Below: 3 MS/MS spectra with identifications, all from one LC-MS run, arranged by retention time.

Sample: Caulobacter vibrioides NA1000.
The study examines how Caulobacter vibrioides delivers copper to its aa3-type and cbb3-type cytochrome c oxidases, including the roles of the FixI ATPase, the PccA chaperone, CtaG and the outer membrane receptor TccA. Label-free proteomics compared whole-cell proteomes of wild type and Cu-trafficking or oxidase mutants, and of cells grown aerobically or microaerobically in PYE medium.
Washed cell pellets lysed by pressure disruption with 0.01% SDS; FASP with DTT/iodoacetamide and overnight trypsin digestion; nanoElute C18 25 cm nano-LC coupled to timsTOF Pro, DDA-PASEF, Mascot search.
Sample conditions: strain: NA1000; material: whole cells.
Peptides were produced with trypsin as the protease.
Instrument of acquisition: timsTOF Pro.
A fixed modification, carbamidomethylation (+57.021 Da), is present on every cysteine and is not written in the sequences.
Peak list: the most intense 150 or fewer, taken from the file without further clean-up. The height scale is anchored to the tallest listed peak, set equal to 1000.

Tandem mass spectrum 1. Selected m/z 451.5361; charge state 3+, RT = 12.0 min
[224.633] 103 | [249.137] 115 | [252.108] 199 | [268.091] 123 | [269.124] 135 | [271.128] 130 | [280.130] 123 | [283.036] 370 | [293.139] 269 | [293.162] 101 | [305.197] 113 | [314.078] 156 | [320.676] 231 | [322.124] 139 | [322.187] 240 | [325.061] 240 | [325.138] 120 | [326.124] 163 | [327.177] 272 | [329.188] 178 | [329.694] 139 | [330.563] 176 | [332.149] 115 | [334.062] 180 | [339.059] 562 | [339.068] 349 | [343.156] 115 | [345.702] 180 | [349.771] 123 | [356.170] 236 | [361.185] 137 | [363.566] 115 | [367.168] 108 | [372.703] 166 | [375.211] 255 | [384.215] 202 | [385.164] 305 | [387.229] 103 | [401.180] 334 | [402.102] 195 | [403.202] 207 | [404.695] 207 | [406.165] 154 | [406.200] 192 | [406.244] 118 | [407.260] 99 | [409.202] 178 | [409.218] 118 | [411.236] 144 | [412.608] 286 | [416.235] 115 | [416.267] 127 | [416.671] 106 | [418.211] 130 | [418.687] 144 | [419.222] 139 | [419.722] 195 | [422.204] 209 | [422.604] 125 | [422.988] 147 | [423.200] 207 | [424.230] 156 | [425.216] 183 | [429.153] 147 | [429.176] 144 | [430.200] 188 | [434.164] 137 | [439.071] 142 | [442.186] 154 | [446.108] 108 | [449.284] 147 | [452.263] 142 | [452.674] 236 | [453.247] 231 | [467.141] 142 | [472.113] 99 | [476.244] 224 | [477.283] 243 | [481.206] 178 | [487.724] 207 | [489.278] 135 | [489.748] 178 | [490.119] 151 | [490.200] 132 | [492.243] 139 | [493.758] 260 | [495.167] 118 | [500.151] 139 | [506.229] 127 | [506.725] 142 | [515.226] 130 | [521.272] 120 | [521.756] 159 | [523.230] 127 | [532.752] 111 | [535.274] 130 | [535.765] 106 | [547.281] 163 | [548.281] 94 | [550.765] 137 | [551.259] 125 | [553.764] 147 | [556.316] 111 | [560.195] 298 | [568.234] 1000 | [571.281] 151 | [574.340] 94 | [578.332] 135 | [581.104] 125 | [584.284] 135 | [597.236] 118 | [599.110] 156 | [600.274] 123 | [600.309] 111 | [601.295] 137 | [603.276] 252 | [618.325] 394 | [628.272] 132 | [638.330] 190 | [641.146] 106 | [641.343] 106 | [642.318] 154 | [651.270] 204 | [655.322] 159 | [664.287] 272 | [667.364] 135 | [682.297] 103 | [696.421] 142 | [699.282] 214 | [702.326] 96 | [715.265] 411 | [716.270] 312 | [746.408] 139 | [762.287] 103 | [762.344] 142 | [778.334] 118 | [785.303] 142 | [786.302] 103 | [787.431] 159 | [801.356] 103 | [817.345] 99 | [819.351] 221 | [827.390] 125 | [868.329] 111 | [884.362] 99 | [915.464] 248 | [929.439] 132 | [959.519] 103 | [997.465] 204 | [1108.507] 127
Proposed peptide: M(ox)PPKPAM(ox)SGMHH 90%
What each peak is: {"293.14": "y2", "481.21": "y4", "568.23": "y5", "715.27": "y6", "442.19": "y8²⁺", "506.23": "y9²⁺", "1108.51": "y10", "603.28": "y11²⁺", "638.33": "b6", "929.44": "b9", "651.27": "y6-CH4SO", "574.34": "b6-CH4SO", "716.27": "y6 M+1"}

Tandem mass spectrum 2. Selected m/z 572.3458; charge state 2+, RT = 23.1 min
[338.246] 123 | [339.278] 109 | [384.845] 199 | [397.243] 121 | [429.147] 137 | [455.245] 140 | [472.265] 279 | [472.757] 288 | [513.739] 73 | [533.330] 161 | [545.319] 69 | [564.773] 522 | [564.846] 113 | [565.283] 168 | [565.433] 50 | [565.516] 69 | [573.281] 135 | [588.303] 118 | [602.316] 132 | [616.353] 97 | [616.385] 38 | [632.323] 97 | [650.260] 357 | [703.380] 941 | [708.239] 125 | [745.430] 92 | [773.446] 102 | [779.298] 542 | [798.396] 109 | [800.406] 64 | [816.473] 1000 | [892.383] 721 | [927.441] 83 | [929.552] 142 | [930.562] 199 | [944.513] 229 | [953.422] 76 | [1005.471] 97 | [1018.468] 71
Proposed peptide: TLILSAGQGKR 99%
What each peak is: {"545.32": "y5", "616.35": "y6", "703.38": "y7", "816.47": "y8", "929.55": "y9"}

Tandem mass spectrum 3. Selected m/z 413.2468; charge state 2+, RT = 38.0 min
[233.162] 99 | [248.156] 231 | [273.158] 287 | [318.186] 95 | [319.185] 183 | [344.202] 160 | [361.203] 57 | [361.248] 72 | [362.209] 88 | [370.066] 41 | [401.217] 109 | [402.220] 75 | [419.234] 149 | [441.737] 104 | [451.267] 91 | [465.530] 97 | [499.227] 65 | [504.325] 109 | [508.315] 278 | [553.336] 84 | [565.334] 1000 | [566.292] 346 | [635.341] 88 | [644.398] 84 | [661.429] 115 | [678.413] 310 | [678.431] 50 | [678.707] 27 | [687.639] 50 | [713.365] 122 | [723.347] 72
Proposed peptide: FLGFITK 99%
What each peak is: {"248.16": "y2", "361.25": "y3", "508.32": "y4", "565.33": "y5", "678.41": "y6", "318.19": "b3", "233.16": "a2", "362.21": "FIT internal"}